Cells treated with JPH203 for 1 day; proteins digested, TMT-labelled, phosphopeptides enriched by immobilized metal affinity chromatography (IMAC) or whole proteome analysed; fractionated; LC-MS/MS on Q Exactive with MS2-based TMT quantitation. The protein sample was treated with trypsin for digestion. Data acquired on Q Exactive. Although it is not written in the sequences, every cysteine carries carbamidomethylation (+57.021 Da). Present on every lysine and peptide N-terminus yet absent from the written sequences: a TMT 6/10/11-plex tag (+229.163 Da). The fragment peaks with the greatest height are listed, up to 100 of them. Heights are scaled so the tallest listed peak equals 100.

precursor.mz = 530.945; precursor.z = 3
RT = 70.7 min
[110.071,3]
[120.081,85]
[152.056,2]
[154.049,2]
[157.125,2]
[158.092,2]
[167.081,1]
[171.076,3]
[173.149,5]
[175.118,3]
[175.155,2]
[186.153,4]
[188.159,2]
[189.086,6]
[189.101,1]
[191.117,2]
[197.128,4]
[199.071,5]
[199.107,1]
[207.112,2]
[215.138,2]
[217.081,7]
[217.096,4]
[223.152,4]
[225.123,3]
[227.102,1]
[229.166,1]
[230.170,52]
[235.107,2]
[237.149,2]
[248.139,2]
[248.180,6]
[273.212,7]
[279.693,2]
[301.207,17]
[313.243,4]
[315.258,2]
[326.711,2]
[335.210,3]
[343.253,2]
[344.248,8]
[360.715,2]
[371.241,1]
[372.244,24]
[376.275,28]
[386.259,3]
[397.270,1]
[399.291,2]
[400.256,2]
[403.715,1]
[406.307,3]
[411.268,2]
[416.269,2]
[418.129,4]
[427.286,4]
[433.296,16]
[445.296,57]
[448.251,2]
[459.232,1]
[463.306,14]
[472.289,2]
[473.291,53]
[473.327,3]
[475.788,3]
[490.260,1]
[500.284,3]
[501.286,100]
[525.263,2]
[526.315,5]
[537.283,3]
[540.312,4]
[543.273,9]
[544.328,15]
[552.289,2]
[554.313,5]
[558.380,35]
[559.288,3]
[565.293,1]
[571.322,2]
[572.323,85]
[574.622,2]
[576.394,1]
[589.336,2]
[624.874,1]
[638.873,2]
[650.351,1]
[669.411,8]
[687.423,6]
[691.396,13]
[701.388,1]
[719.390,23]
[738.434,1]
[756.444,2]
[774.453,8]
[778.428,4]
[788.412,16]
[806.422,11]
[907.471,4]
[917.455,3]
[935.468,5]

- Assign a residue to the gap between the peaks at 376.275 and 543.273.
  The observed gap, 166.998, agrees with the residue mass of serine (S) with phosphorylation, 166.998.

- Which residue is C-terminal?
  Residue: lysine (K).

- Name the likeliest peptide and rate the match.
  AAEAFSELS[Phospho]K
Certainty: 99%

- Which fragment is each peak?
  * 376.28 = y1
* 543.27 = y2
* 301.21 = b1
* 372.24 = b2
* 501.29 = b3
* 572.32 = b4
* 719.39 = b5
* 806.42 = b6
* 935.47 = b7
* 445.30 = y2-H3PO4
* 223.15 = y2-H3PO4++
* 558.38 = y3-H3PO4
* 279.69 = y3-H3PO4++
* 687.42 = y4-H3PO4
* 774.45 = y5-H3PO4
* 554.31 = b4-H2O
* 788.41 = b6-H2O
* 917.46 = b7-H2O
* 273.21 = a1
* 344.25 = a2
* 473.29 = a3
* 544.33 = a4
* 691.40 = a5
* 778.43 = a6
* 907.47 = a7
* 525.26 = prec-NH3+++
* 189.09 = int(SE-CO)
* 199.07 = int(SE-H2O)
* 207.11 = int(FS-CO)
* 217.08 = int(SE)
* 217.10 = int(FS-H2O)
* 235.11 = int(FS)
* 120.08 = Imm-F
* 230.17 = cleaved tag

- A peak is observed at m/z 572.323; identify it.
  The peak at m/z 572.323 is the ion b4, which here means the first 4 residues (AAEA), charge 1+.

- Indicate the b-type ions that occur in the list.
  b1, b2, b3, b4, b5, b6 and b7.

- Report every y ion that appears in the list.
  y1 and y2.

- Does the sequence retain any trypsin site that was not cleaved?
  Missed cleavages: none.